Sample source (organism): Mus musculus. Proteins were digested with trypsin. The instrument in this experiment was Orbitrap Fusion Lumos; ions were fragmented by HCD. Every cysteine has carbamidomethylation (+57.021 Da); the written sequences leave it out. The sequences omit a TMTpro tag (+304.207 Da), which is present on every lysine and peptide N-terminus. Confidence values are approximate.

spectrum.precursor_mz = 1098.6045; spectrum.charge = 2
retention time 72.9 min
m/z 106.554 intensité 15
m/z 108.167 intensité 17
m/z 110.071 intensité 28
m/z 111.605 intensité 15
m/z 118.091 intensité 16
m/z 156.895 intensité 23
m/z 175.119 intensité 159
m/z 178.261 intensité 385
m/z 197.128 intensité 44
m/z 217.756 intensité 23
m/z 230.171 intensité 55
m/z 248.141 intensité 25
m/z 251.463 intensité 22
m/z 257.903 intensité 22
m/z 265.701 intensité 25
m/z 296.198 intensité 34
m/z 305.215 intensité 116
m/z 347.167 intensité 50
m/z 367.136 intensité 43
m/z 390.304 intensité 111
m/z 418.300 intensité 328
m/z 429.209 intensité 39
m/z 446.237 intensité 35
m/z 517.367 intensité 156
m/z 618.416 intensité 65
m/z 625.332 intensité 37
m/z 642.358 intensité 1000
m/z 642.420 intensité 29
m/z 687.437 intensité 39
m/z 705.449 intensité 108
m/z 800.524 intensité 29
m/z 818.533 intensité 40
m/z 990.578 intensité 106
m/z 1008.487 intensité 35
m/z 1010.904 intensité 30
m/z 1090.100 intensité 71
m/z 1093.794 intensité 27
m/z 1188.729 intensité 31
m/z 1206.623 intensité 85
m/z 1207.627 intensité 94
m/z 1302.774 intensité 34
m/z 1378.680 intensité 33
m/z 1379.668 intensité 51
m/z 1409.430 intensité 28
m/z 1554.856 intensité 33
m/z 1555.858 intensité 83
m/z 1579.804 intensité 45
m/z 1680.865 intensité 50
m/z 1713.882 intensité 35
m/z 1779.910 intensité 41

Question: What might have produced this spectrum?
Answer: LVTSIGDVVNHDPVVGDR
ID confidence: 99%

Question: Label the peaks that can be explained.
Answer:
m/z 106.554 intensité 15 ?
m/z 108.167 intensité 17 ?
m/z 110.071 intensité 28 imm H
m/z 111.605 intensité 15 ?
m/z 118.091 intensité 16 ?
m/z 156.895 intensité 23 ?
m/z 175.119 intensité 159 y1
m/z 178.261 intensité 385 ?
m/z 197.128 intensité 44 int. PV
m/z 217.756 intensité 23 ?
m/z 230.171 intensité 55 ?
m/z 248.141 intensité 25 ?
m/z 251.463 intensité 22 ?
m/z 257.903 intensité 22 ?
m/z 265.701 intensité 25 ?
m/z 296.198 intensité 34 int. PVV
m/z 305.215 intensité 116 cleaved tag
m/z 347.167 intensité 50 y3
m/z 367.136 intensité 43 int. NHD
m/z 390.304 intensité 111 a1
m/z 418.300 intensité 328 b1
m/z 429.209 intensité 39 y4-NH3
m/z 446.237 intensité 35 y4
m/z 517.367 intensité 156 b2
m/z 618.416 intensité 65 b3
m/z 625.332 intensité 37 y6-NH3
m/z 642.358 intensité 1000 y6
m/z 642.420 intensité 29 ?
m/z 687.437 intensité 39 b4-H2O
m/z 705.449 intensité 108 b4
m/z 800.524 intensité 29 b5-H2O
m/z 818.533 intensité 40 b5
m/z 990.578 intensité 106 b7
m/z 1008.487 intensité 35 y9
m/z 1010.904 intensité 30 ?
m/z 1090.100 intensité 71 p-NH3 2+
m/z 1093.794 intensité 27 ?
m/z 1188.729 intensité 31 b9
m/z 1206.623 intensité 85 y11
m/z 1207.627 intensité 94 y11 isotope
m/z 1302.774 intensité 34 b10
m/z 1378.680 intensité 33 y13
m/z 1379.668 intensité 51 ?
m/z 1409.430 intensité 28 ?
m/z 1554.856 intensité 33 b12
m/z 1555.858 intensité 83 ?
m/z 1579.804 intensité 45 ?
m/z 1680.865 intensité 50 ?
m/z 1713.882 intensité 35 ?
m/z 1779.910 intensité 41 ?

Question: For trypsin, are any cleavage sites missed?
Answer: None present.

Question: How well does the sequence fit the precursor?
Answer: theoretical_mz=1098.6008; error=+3.4 ppm.

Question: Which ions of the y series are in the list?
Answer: y1, y3, y4, y6, y9, y11 and y13.

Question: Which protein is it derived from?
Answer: Glycogen phosphorylase, brain form (Pygb, Q8CI94), residues 623 to 640.